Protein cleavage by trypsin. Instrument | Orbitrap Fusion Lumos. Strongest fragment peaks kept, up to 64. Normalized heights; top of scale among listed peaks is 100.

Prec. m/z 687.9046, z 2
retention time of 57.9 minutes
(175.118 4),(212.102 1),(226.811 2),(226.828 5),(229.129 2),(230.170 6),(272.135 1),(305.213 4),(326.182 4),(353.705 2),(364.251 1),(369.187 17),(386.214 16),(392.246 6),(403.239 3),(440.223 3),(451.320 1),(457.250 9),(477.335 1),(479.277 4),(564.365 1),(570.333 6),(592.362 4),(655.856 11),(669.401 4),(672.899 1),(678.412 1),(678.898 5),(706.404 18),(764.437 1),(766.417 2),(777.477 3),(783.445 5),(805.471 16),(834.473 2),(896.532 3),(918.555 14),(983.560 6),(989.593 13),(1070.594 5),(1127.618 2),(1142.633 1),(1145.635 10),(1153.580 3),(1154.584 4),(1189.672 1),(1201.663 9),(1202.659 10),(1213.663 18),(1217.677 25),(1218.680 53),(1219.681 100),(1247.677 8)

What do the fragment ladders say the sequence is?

The 2+ precursor ion, m/z 687.9046, has neutral mass 1373.795 Da.

Stepping through the y ions from the C-terminus, beginning from water plus a proton (19.018):
y1 175.118: +156.100 = R
y ion 386.214: +211.096 = possibly N + P
y ion 457.250: +71.036 = A
y ion 570.333: +113.083 = L/I
y ion 669.401: +99.068 = V
y ion 783.445: +114.044 = N
y ion 896.532: +113.087 = L/I
y ion 983.560: +87.028 = S
MH+ minus the last y ion: 391.24 = S with the terminal +304.21

The b ions, taken from the N-terminus, build up from a proton (1.007):
b1 392.246: +391.239 = S with the terminal +304.21
b2 479.277: +87.031 = S
b3 592.362: +113.085 = L/I
b4 706.404: +114.042 = N
b5 805.471: +99.067 = V
b6 918.555: +113.084 = L/I
b7 989.593: +71.038 = A

Sequence with mass gaps: [TMTpro]-SSLNVLA<211.096>R. Mass does not tell L from I, so L stands for either.

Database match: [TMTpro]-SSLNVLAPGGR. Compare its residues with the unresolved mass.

211.096 Da is PGG, whose residues add up to 211.096.
Calculated mass 1373.795 Da; observed 1373.795 Da.

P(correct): 99%
Assignments: 706.404 -> b4; 369.187 -> y4-NH3; 386.214 -> y4; 805.471 -> b5; 918.555 -> b6; 989.593 -> b7; 457.250 -> y5; 392.246 -> b1; 983.560 -> y10; 570.333 -> y6; 678.898 -> p-H2O(2+); 783.445 -> y8; 175.118 -> y1; 479.277 -> b2; 669.401 -> y7; 305.213 -> tag ion; 592.362 -> b3; 440.223 -> y5-NH3; 777.477 -> a5; 896.532 -> y9; 766.417 -> y8-NH3; 229.129 -> y5(2+); 564.365 -> a3; 272.135 -> y3-NH3; 678.412 -> a4; 364.251 -> a1; 212.102 -> int(PGG)